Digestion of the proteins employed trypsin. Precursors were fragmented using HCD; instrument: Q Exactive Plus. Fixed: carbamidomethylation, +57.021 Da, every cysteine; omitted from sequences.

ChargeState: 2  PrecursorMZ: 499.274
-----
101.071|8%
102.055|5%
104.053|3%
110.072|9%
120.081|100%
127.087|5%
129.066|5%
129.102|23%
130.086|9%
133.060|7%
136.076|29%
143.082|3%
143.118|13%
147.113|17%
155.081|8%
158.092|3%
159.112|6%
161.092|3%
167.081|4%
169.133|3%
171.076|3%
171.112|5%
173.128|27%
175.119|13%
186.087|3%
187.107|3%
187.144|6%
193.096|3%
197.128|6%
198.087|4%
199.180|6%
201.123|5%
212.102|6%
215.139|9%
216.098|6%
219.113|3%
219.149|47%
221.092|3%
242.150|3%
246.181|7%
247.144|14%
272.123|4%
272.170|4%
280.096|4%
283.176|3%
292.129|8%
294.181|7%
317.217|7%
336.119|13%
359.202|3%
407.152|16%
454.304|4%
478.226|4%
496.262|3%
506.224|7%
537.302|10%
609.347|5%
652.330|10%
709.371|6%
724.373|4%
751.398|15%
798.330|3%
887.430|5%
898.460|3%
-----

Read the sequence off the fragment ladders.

The neutral mass calculated from the precursor m/z 499.274 and charge 2+ is 996.533 Da.

For the y series, read from the C-terminus and start from water plus a proton (19.018):
y1 147.113: +128.095 = K
y2 246.181: +99.068 = V
y3 317.217: +71.036 = A
y5 537.302: +220.085 = a gap (could be G + Y, in either order)
y6 652.330: +115.028 = D
y7 751.398: +99.068 = V
y8 898.460: +147.062 = F
From the last y ion up to MH+: 99.08 = V

From these steps alone: VFVD(220.085 Da)AVK.

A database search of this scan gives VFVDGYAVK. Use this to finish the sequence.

Gap 220.085 -> GY (220.085)
The whole peptide comes to 996.528 Da, against 996.533 measured.

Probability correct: 0.99
Fragment assignments: F immonium 120.08; y1-H2O 129.10; y1-NH3 130.09; Y immonium 136.08; int AV-CO 143.12; y1 147.11; int AV 171.11; int GY-CO 193.10; a2 219.15; int GY 221.09; y2 246.18; b2 247.14; int VDG 272.12; int GYA 292.13; y3 317.22; int DGY 336.12; int DGYA 407.15; y5 537.30; y6 652.33; y7 751.40; y8 898.46